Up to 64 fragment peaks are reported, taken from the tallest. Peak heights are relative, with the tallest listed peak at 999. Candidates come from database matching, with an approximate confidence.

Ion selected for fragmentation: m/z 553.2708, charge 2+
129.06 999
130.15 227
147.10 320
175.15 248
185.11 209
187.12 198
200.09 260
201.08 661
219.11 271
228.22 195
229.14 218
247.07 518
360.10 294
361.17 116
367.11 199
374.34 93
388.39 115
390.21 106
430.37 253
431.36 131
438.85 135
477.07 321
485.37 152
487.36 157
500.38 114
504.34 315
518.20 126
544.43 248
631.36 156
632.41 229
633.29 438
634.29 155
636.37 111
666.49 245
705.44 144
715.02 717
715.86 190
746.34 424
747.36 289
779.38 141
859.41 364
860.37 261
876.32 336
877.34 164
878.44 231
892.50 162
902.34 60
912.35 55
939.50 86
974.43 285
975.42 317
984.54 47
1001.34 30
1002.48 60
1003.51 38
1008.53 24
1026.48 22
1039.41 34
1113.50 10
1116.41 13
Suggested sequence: MDLIEHYGK
Reliability: 0.99
Mods: none; Calculated monoisotopic mass: 1104.5274 Da; Error: -0.3 ppm; Intensity explained: 43%; From protein: GPN-loop GTPase 2 (GPN2, Q9H9Y4); Protein's organism: Homo sapiens; Order taken from the database: none
Fragment annotation:
129.06 y1-H2O
147.10 y1
187.12 y2-NH3
219.11 a2
229.14 b2-H2O
247.07 b2
360.10 b3
367.11 y3
430.37 y7²⁺
504.34 y4
544.43 prec-H2O²⁺
633.29 y5
634.29 y5 M+1
746.34 y6
859.41 y7
902.34 b7
974.43 y8

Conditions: organism=Homo sapiens. GFP-Trap pull-down from transfected HEK cell lysates, on-bead trypsin/LysC digestion, C18 StageTip desalting; nanoLC C18 50 cm, 100 min gradient, Orbitrap Fusion with HCD and ion-trap MS/MS; Sequest HT/Proteome Discoverer search results (.msf). The sample: strain: HEK; material: cell lysate; extract: GFP-Trap immunoprecipitation, on-bead trypsin/LysC digest; time: 2 days after transfection. Proteins were proteolysed with trypsin. Peptides were fragmented with HCD and the spectra were recorded on Orbitrap Fusion. The fragment scans are low resolution (about ±0.5 m/z).